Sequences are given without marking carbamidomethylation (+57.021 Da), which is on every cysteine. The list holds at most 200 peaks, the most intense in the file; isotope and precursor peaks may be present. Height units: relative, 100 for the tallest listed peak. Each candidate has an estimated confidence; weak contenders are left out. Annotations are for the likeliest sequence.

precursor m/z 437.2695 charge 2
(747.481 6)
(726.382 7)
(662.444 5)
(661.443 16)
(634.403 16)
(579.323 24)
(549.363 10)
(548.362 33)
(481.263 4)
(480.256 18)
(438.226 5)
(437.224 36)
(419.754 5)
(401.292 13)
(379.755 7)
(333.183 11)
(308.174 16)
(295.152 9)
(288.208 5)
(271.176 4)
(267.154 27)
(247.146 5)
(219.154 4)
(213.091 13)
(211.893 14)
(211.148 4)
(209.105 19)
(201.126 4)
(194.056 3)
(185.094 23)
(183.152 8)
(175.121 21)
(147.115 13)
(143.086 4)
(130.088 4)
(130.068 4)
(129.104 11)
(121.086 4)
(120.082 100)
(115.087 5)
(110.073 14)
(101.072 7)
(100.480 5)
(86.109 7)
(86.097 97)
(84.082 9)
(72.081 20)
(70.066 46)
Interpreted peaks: 120.082 (F immonium), 86.097 (L/I immonium), 70.066 (P immonium), 548.362 (y4), 185.094 (a2), 175.121 (y1), 661.443 (y5), 213.091 (b2), 401.292 (y3), 549.363 (y4 13C), 183.152 (PL-CO internal), 379.755 (y6^2), 662.444 (y5 13C), 288.208 (y2), 121.086 (F immonium 13C), 211.148 (PL internal)
Rank 1: DPLFIIR 99%
Precursor error: +14.2 ppm | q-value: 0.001 | Species: Homo sapiens | Termini: one end was not made by the enzyme | Stretches of unproven order: none

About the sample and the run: Organism(s): Homo sapiens. Sample conditions: strain: HK-2; material: cells. The digest was prepared with trypsin. Peptides were fragmented with HCD and the spectra were recorded on Q Exactive.